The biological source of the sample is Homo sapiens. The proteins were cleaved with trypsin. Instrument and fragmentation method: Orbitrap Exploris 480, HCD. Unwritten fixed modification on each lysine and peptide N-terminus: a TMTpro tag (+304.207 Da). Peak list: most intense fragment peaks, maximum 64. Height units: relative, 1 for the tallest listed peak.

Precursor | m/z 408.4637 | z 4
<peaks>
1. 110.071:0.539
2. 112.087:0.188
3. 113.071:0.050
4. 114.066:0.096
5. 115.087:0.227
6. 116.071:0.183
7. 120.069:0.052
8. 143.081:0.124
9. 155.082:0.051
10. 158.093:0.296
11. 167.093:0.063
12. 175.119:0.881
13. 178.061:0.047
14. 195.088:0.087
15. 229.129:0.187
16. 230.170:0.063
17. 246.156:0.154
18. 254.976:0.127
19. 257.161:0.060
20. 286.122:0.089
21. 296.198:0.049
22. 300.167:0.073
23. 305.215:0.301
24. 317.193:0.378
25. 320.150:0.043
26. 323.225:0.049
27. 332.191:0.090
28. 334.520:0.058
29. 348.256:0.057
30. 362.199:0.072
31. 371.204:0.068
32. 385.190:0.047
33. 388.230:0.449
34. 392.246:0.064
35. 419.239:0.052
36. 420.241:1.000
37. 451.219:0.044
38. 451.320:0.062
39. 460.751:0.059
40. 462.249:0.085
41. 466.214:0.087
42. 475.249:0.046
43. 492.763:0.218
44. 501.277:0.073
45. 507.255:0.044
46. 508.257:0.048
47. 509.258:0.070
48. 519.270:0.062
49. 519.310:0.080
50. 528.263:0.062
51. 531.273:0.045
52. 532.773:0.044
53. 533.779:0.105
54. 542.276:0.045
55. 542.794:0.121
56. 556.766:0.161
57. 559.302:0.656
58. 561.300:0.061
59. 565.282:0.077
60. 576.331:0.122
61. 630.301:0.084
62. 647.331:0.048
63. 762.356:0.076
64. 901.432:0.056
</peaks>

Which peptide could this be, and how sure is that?
DVGHRDQMAAAR 99%

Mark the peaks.
b1 at 420.241, y1 at 175.119, imm. H at 110.071, y4 at 388.230, y3 at 317.193, whole tag at 305.215, y1-NH3 at 158.093, internal AA-CO at 115.087, b6++ at 492.763, imm. R-NH3 at 112.087, y2-NH3 at 229.129, y2 at 246.156, internal AA at 143.081, b3 at 576.331, internal GH at 195.088, internal GHRD at 466.214, y6-NH3 at 630.301, b2 at 519.310, y7 at 762.356, y3-NH3 at 300.167, y4-NH3 at 371.204, a1 at 392.246, internal GH-CO at 167.093, y5 at 519.270, y9++ at 528.263, y8-NH3 at 901.432, y6 at 647.331, y8-NH3++ at 451.219

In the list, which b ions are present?
b1, b2, b3 and b6.

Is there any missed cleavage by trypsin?
Missed sites: 1, after R5.

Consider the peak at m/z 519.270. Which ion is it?
That peak, m/z 519.270, is y5: the last 5 residues (MAAAR), charge 1+.